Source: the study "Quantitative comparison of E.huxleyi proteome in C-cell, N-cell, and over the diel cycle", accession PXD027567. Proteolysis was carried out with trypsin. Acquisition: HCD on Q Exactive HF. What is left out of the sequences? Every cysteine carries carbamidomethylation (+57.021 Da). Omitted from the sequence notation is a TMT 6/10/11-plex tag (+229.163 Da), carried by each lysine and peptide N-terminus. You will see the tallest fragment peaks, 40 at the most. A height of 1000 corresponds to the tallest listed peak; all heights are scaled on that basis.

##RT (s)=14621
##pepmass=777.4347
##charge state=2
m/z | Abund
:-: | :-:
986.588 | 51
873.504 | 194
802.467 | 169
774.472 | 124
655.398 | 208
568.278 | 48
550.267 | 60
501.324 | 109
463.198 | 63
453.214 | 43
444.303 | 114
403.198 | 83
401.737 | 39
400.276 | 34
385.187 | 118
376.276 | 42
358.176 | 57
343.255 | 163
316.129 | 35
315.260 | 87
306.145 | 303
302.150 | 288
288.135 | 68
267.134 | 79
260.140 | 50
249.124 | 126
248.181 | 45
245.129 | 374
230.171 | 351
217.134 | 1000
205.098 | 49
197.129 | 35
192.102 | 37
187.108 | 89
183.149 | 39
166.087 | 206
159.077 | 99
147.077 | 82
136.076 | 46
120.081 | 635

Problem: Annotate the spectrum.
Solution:
217.13	int. PF-CO
120.08	F immonium
245.13	int. PF
230.17	intact tag
306.15	y3-H2O
302.15	int. PGF
655.40	b5
166.09	y1
873.50	b7
802.47	b6
343.26	b1
249.12	y2-H2O
774.47	a6
444.30	b2
501.32	b3
159.08	int. TG
315.26	a1
403.20	int. PFGT
267.13	y2
550.27	y5-H2O
986.59	b8
205.10	int. GF
568.28	y5
453.21	y4-H2O

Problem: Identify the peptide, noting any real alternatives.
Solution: LTGPGFALPFGTF, firm, 99%

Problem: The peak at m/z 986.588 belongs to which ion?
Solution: The peak at m/z 986.588 belongs to b8, i.e. the first 8 residues (LTGPGFAL), charge 1+.

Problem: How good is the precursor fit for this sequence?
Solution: The deviation from the calculated m/z of 777.4319 is +3.6 ppm.

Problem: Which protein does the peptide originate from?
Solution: Light harvesting protein (Lhcf58, R1DMQ2), residues 199 to 211.

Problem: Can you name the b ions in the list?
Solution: b1, b2, b3, b5, b6, b7 and b8.